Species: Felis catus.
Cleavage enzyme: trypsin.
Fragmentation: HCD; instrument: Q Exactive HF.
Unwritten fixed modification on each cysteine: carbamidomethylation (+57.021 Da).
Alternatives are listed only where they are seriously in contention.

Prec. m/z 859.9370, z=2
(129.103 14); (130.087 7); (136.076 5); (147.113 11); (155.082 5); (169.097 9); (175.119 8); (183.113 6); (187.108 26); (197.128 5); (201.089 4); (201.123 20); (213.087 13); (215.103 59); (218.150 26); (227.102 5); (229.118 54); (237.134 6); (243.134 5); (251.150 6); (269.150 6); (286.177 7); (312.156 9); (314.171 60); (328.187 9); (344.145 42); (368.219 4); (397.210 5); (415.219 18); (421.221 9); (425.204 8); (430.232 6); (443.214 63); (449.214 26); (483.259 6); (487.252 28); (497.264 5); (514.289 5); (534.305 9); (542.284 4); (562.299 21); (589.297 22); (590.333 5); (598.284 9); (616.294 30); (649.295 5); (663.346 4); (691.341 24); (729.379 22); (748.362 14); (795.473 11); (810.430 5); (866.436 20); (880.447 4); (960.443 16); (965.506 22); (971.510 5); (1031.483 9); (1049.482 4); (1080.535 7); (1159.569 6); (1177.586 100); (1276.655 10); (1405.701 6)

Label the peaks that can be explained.
y1 = 147.113 | y2 = 218.150 | y4 = 430.232 | y5 = 487.252 | y6 = 616.294 | y7 = 729.379 | y8 = 866.436 | y9 = 965.506 | y9++ = 483.259 | y10 = 1080.535 | y11 = 1177.586 | y11++ = 589.297 | y12 = 1276.655 | y13 = 1405.701 | b2 = 215.103 | b3 = 314.171 | b4 = 443.214 | b5 = 542.284 | y1-H2O = 129.103 | y1-NH3 = 130.087 | y2-NH3 = 201.123 | y6-H2O = 598.284 | y11-H2O = 1159.569 | b4-H2O = 425.204 | a2 = 187.108 | a3 = 286.177 | a4 = 415.219 | a5 = 514.289 | int GP = 155.082 | int VP = 197.128 | int PD = 213.087 | int VE = 229.118 | int VH = 237.134 | int IE = 243.134 | int HI = 251.150 | int VPD = 312.156 | int VEV = 328.187 | int DVE = 344.145 | int IEGP = 397.210 | int PDVH = 449.214 | int PDVHI = 562.299 | int PDVHIE = 691.341

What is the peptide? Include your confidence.
VDVEVPDVHIEGPDAK
Match confidence: 99%

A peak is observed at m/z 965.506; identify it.
m/z 965.506 is assigned as y9, that is, the last 9 residues (VHIEGPDAK), charge 1+.

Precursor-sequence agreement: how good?
Compared with the calculated m/z (859.9334), the error amounts to +4.2 ppm.

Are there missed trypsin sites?
Count: 0.

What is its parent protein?
AHNAK nucleoprotein (AHNAK, A0ABI8ARF9), residues 4134 to 4149.